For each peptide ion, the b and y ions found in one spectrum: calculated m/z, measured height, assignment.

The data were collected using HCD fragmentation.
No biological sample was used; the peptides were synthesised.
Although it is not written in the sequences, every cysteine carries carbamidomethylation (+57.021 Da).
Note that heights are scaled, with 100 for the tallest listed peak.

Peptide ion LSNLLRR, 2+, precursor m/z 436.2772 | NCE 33
peak 175.119 I=100 [y1] / peak 201.123 I=17 [b2] / peak 279.198 I=4 [y4 2+] / peak 315.166 I=13 [b3] / peak 336.219 I=17 [y5 2+]
peak 379.735 I=36 [y6 2+] / peak 444.304 I=10 [y3] / peak 557.388 I=5 [y4] / peak 671.431 I=7 [y5] / peak 697.436 I=14 [b6]
peak 758.463 I=15 [y6]

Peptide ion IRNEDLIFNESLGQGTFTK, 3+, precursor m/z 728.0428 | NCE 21
peak 147.113 I=12 [y1] / peak 248.160 I=6 [y2] / peak 395.229 I=12 [y3] / peak 427.740 I=6 [b7 2+] / peak 496.277 I=12 [y4]
peak 501.274 I=12 [b8 2+] / peak 553.298 I=24 [y5] / peak 558.296 I=12 [b9 2+] / peak 591.293 I=6 [y11 2+] / peak 622.817 I=47 [b10 2+]
peak 628.305 I=12 [b5] / peak 664.828 I=18 [y12 2+] / peak 666.333 I=18 [b11 2+] / peak 681.357 I=12 [y6] / peak 722.875 I=6 [b12 2+]
peak 738.378 I=100 [y7] / peak 741.389 I=35 [b6] / peak 851.462 I=29 [y8] / peak 854.473 I=65 [b7] / peak 938.494 I=47 [y9]
peak 1001.541 I=24 [b8] / peak 1067.537 I=24 [y10] / peak 1181.580 I=18 [y11] / peak 1328.648 I=12 [y12]

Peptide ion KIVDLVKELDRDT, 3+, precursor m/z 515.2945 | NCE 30
peak 120.066 I=37 [y1] / peak 242.186 I=4 [b2] / peak 341.255 I=4 [b3] / peak 391.194 I=14 [y3] / peak 438.725 I=36 [y7 2+]
peak 456.282 I=10 [b4] / peak 463.289 I=7 [b8 2+] / peak 488.259 I=7 [y8 2+] / peak 506.221 I=19 [y4] / peak 544.801 I=21 [y9 2+]
peak 569.366 I=16 [b5] / peak 602.314 I=24 [y10 2+] / peak 619.305 I=41 [y5] / peak 651.849 I=100 [y11 2+] / peak 668.434 I=21 [b6]
peak 708.391 I=74 [y12 2+] / peak 748.347 I=77 [y6] / peak 876.442 I=40 [y7] / peak 975.511 I=7 [y8] / peak 1203.622 I=6 [y10]